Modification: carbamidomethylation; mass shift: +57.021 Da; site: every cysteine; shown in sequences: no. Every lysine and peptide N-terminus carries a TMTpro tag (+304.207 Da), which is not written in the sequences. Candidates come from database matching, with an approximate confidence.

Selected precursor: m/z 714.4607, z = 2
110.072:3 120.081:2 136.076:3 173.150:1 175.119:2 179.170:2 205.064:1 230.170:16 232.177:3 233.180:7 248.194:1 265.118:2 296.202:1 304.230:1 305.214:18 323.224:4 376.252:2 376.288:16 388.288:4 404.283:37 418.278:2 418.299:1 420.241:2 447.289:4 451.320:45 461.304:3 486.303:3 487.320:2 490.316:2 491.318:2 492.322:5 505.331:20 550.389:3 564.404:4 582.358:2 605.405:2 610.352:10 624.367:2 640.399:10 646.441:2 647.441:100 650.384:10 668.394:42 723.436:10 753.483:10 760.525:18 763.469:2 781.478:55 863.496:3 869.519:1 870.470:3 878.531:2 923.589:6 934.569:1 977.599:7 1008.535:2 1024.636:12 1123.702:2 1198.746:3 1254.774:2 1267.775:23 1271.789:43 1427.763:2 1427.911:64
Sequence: VTYLPVK, high
Formula: C56[13C]14H116N10[15N]4O16
Monoisotopic mass: 1426.9045 Da
Mass error: +1.7 ppm
Matched intensity: 72%
Bond coverage: 6 of 6
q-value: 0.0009
Species: Python bivittatus
Residues the ladder does not order: none
Peak identities:
110.072 3 unassigned
120.081 2 unassigned
136.076 3 imm(Y)
173.150 1 unassigned
175.119 2 unassigned
179.170 2 unassigned
205.064 1 unassigned
230.170 16 unassigned
232.177 3 unassigned
233.180 7 unassigned
248.194 1 unassigned
265.118 2 int(TY)
296.202 1 unassigned
304.230 1 unassigned
305.214 18 tag ion
323.224 4 unassigned
376.252 2 unassigned
376.288 16 a1
388.288 4 unassigned
404.283 37 b1
418.278 2 unassigned
418.299 1 unassigned
420.241 2 unassigned
447.289 4 unassigned
451.320 45 y1
461.304 3 unassigned
486.303 3 unassigned
487.320 2 b2-H2O
490.316 2 unassigned
491.318 2 unassigned
492.322 5 unassigned
505.331 20 b2
550.389 3 y2
564.404 4 unassigned
582.358 2 unassigned
605.405 2 unassigned
610.352 10 unassigned
624.367 2 unassigned
640.399 10 a3
646.441 2 unassigned
647.441 100 y3
650.384 10 b3-H2O
668.394 42 b3
723.436 10 unassigned
753.483 10 a4
760.525 18 y4
763.469 2 b4-H2O
781.478 55 b4
863.496 3 unassigned
869.519 1 unassigned
870.470 3 unassigned
878.531 2 b5
923.589 6 y5
934.569 1 unassigned
977.599 7 b6
1008.535 2 unassigned
1024.636 12 y6
1123.702 2 unassigned
1198.746 3 unassigned
1254.774 2 unassigned
1267.775 23 unassigned
1271.789 43 unassigned
1427.763 2 unassigned
1427.911 64 parent

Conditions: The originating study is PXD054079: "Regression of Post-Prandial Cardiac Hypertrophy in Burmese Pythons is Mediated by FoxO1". The sample under study is from Python bivittatus. Digestion enzyme: trypsin. Tandem mass spectra were obtained on Q Exactive HF-X. Peaks come from MaxQuant's processed lists, in which most multiply charged fragments are given as 1+.